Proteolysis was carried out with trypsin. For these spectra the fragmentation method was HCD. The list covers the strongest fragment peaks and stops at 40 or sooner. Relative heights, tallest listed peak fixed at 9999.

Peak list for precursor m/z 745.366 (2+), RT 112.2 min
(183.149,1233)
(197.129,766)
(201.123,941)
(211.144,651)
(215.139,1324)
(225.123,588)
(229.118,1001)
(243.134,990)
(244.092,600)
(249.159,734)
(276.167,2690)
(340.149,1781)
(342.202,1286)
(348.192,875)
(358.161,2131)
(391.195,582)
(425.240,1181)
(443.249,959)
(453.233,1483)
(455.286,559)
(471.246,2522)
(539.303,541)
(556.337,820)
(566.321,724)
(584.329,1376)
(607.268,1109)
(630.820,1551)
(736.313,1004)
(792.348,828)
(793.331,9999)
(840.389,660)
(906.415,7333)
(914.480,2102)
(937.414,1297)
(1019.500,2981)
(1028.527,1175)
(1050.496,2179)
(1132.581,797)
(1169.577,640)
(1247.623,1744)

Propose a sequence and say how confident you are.
EIDLLLGQ[+0.9840]TDDTR [0.90]

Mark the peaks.
  276.167 y2
  391.195 y3
  607.268 y5
  736.313 y6
  793.331 y7
  906.415 y8
  1019.500 y9
  1132.581 y10
  1247.623 y11
  243.134 b2
  358.161 b3
  471.246 b4
  584.329 b5
  225.123 b2-H2O
  340.149 b3-H2O
  453.233 b4-H2O
  566.321 b5-H2O
  215.139 a2
  443.249 a4
  556.337 a5
  201.123 internal-ID-CO
  229.118 internal-ID
  342.202 internal-IDL
  455.286 internal-IDLL